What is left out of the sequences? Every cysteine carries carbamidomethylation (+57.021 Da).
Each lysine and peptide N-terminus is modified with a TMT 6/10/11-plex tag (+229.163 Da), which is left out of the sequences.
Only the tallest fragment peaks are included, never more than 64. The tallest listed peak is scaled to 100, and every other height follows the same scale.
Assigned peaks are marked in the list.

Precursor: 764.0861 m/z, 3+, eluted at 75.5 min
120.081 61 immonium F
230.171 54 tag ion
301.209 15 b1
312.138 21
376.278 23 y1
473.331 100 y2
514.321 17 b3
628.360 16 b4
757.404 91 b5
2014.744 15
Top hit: AVNNEPMTGFLIEATPK, strong
Elemental formula: C97[13C]8H170N22[15N]2O30S | Monoisotopic mass: 2289.2444 Da | Precursor mass error: -3.5 ppm | Backbone bonds with an ion: 6 of 16 | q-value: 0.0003 | From protein: Fibronectin (fn1b, A2CEW3) | Position in protein: 1944-1960 | Organism: Danio rerio | Measured neutral mass: 2289.236 Da

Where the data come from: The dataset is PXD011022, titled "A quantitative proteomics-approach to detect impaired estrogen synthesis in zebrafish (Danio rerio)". Biological source: Danio rerio. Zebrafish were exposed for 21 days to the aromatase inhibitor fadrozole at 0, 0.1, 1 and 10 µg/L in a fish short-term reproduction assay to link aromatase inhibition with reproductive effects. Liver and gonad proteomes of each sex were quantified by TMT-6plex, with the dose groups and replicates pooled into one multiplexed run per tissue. Tissue homogenized in urea/thiourea/CHAPS/TEAB; TCEP reduction, iodoacetamide alkylation, overnight trypsin digestion; TMT-6plex labelling and pooling; nanoLC gradient 5–95% acetonitrile, data-dependent acquisition on Q Exactive. Sample conditions: material: testis; time: 21 days exposure. The digesting enzyme was trypsin. The mass spectrometer used for acquisition was Q Exactive.